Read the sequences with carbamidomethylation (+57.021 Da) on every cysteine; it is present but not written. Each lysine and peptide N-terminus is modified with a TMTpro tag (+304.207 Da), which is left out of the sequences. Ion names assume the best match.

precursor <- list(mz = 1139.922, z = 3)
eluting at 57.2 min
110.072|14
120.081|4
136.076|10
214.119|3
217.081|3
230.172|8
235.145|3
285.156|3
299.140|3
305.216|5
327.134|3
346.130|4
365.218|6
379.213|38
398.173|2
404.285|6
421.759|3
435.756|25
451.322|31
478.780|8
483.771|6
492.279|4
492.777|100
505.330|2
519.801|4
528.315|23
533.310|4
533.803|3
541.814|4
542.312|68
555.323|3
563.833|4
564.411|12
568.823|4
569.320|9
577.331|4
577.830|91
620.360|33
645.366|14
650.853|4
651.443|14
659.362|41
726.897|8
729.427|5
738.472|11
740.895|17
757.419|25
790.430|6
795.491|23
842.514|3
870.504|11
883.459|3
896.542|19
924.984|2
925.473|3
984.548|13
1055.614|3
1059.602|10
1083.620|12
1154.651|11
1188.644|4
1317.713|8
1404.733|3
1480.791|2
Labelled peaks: 451.322 y1 +K, 564.411 y2 +L, 651.443 y3 +S, 738.472 y4 +S, 795.491 y5 +G, 896.542 y6 +T, 1059.602 y7 +Y, 1188.644 y8 +E, 1404.733 y10 +SE, 404.285 b1 +V, 505.330 b2 +T, 620.360 b3 +D, 757.419 b4 +H, 379.213 b4^2+, 870.504 b5 +L, 435.756 b5^2+, 984.548 b6 +N, 492.777 b6^2+, 1083.620 b7 +V, 542.312 b7^2+, 1154.651 b8 +A, 577.830 b8^2+, 1317.713 b9 +Y, 659.362 b9^2+, 1480.791 b10 +Y, 740.895 b10^2+, 790.430 b11^2+ +V, 883.459 b13^2+ +AD, 483.771 b6-18^2+, 533.310 b7-18^2+, 533.803 b7-17^2+, 568.823 b8-18^2+, 569.320 b8-17^2+, 650.853 b9-17^2+, 924.984 b14-18^2+, 925.473 b14-17^2+, 729.427 a4, 842.514 a5, 214.119 internal-NV, 217.081 internal-TD, 285.156 internal-NVA, 299.140 internal-YY-28, 327.134 internal-YY, 398.173 internal-AYY, 110.072 immonium H, 120.081 immonium F, 136.076 immonium Y, 305.216 tag ion
Sequence: VTDHLNVAYYVADTFSEEYTGSSLK
Posterior probability: 99%
Modified residues: only the fixed ones
Matched intensity: 88%
Backbone bonds with an ion: 21 of 24
From protein: DnaJ homolog subfamily B member 12 (Dnajb12, Q9QYI4)
Protein's organism: Mus musculus
Residues whose order the peaks leave open: A12-D13, T14-F15, S16-E17

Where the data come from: Sampled organism(s): Mus musculus. Sample details: material: medial prefrontal cortex. Cleaved with trypsin. Acquisition was done on Orbitrap Fusion Lumos.